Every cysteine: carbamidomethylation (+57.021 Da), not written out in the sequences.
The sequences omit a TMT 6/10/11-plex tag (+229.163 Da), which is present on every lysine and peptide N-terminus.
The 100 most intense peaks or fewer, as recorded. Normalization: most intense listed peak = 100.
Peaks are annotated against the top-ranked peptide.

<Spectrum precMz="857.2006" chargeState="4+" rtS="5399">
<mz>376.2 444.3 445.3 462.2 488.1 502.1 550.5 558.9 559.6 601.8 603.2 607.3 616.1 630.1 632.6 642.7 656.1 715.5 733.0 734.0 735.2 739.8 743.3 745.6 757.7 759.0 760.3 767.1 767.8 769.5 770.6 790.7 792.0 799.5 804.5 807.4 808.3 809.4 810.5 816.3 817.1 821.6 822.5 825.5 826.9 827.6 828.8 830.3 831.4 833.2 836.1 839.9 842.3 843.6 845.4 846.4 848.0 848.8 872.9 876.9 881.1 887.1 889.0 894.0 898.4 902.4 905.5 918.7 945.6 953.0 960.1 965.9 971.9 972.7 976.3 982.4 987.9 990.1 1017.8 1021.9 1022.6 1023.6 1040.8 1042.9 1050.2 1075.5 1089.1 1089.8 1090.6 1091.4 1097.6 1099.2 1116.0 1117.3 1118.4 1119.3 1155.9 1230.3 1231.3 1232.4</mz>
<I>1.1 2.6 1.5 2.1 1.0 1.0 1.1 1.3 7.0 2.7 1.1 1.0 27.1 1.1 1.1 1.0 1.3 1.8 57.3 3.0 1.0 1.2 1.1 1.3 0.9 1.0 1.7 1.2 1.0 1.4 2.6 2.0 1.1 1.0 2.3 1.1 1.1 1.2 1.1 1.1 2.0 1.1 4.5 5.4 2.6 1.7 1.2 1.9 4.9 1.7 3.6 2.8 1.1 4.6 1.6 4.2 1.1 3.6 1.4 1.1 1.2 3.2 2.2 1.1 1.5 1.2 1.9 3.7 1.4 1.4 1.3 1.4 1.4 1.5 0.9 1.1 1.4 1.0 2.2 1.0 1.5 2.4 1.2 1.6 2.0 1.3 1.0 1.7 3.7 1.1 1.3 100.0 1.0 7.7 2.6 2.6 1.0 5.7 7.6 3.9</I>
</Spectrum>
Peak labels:
616.1	y13+++
733.0	y17+++
887.1	b7
1117.3	b9 +DD
1230.3	b10 +I
790.7	b14++
1099.2	b9-H2O
1118.4	b9 13C
Candidate: TMPAEGADDIPGPVTWEPRPENSIFLK (prob. 99%)
Mods: only the fixed ones | Molecular formula: C149[13C]8H243N35[15N]2O46S | Monoisotopic mass: 3424.7743 Da | Share of listed intensity explained: 54% | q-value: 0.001 | Protein: Insulin-like growth factor 1 receptor (Igf1r, Q60751) | Residues: 826-852 | Organism: Mus musculus | Neutral mass: 3424.773 Da | Residues whose order the peaks leave open: T1-A7, P11-V14, T15-K27

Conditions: Sampled organism(s): Mus musculus. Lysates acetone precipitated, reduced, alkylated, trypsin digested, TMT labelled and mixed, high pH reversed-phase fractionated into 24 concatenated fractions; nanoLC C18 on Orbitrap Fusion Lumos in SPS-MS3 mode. Proteins were cut into peptides with trypsin. The experiment used CID for fragmentation. Fragment m/z values are accurate only to about 0.5.